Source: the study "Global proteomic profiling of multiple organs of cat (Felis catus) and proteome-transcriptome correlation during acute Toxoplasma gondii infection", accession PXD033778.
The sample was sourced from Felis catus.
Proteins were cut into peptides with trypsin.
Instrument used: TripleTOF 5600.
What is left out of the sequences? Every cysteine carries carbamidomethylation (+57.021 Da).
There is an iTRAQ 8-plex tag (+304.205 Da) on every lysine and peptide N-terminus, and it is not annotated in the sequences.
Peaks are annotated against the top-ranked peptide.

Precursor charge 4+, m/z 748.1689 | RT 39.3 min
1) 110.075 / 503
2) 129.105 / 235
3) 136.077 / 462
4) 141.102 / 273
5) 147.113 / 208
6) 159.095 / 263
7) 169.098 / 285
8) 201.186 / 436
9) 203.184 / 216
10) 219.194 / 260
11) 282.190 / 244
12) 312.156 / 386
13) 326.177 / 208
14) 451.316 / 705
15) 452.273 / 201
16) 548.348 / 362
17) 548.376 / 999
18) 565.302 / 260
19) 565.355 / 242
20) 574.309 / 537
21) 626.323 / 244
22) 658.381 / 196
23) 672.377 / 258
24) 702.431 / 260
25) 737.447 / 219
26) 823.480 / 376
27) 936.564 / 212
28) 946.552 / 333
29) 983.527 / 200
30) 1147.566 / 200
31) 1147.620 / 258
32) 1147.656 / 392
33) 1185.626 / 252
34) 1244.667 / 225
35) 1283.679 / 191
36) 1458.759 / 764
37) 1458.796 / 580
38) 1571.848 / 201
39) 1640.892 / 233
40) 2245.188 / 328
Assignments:
y1	451.316
y2	548.376
y5	823.480
y6	936.564
b1	452.273
b2	565.355
b3	702.431
b5	946.552
b7	1147.620
b7²⁺	574.309
b8	1244.667
b9²⁺	672.377
b10	1458.759
b11	1571.848
b7-H2O²⁺	565.302
b12-H2O	1640.892
internal PA-CO	141.102
internal PA	169.098
internal PVD	312.156
Leading candidate: FLHMLSNPVDLSNPAIISSTPK [0.99]
PTMs: only the fixed ones
Precursor mass error: -3.4 ppm
Protein: Rap-GAP domain-containing protein (RALGAPB, A0ABI7YIC5)
Organism: Felis catus
Stretches of unproven order: M4-L5, S6-N7, S12-I16, S18-T20